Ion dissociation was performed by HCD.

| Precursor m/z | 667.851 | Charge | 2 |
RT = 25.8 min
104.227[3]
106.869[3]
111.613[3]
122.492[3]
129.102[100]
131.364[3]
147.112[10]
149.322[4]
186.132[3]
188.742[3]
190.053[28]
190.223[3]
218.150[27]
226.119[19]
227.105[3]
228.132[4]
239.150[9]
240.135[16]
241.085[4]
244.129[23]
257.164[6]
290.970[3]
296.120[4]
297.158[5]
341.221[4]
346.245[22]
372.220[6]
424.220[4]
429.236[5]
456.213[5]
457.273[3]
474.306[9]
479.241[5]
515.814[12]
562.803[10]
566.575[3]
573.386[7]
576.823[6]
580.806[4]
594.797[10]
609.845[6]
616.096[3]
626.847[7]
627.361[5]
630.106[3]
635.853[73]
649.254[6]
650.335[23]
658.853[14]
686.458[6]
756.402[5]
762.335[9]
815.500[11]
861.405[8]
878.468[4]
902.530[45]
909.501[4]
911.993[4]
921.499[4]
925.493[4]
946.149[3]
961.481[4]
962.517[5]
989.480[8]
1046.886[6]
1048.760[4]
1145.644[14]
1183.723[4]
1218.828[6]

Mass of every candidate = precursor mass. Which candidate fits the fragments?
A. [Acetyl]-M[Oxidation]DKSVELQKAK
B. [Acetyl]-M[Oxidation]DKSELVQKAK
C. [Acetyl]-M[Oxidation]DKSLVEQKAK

Selected: B, [Acetyl]-M[Oxidation]DKSELVQKAK. Matching b and y ions: 12 for A, 14 for B and 12 for C.

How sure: firm
Assignments: y1-18 129.102; prec-64^2 635.853; y8 902.530; b1 190.053; y2 218.150; y3 346.245; y10 1145.644; prec-18^2 658.853; y9^2 515.814; y7 815.500; y1 147.112; b10^2 594.797; b6 762.335; y4 474.306; b7 861.405; b5 649.254; y6 686.458; SELV internal 429.236; LVQ internal 341.221; y4-17 457.273